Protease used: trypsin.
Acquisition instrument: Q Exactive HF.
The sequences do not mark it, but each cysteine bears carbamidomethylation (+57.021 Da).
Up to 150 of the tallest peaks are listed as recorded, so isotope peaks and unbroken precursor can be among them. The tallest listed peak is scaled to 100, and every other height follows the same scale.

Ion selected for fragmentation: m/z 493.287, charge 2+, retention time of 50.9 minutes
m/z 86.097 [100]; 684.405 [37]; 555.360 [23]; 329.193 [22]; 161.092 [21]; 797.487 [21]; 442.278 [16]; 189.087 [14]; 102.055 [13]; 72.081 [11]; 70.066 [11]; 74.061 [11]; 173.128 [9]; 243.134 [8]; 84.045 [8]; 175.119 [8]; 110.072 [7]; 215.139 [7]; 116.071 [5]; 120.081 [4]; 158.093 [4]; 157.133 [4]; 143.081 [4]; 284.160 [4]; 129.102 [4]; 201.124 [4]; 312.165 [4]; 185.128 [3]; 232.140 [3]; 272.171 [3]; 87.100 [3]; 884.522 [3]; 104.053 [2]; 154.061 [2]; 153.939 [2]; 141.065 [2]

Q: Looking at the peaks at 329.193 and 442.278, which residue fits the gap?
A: The separation is 113.085, consistent with leucine or isoleucine (L/I) at residue mass 113.084.

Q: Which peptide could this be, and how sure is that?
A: TSIELLGPR
Match confidence: almost certain

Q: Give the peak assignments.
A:
175.12  y1
272.17  y2
329.19  y3
442.28  y4
555.36  y5
684.41  y6
797.49  y7
884.52  y8
189.09  b2
158.09  y1-NH3
312.17  y3-NH3
284.16  b3-H2O
74.06  a1
161.09  a2
173.13  int SI-CO
201.12  int SI
215.14  int IE-CO
243.13  int IE
70.07  imm. P
84.05  imm. E-H2O
86.10  imm. L/I
102.06  imm. E
87.10  imm. L/I isotope

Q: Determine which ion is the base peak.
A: Peak m/z 86.097 -> imm. L/I: the immonium ion of leucine or isoleucine.

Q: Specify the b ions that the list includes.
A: b2.

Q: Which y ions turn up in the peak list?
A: y1, y2, y3, y4, y5, y6, y7 and y8.

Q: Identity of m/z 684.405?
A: The peak at m/z 684.405 is the ion y6, which here means the last 6 residues (ELLGPR), charge 1+.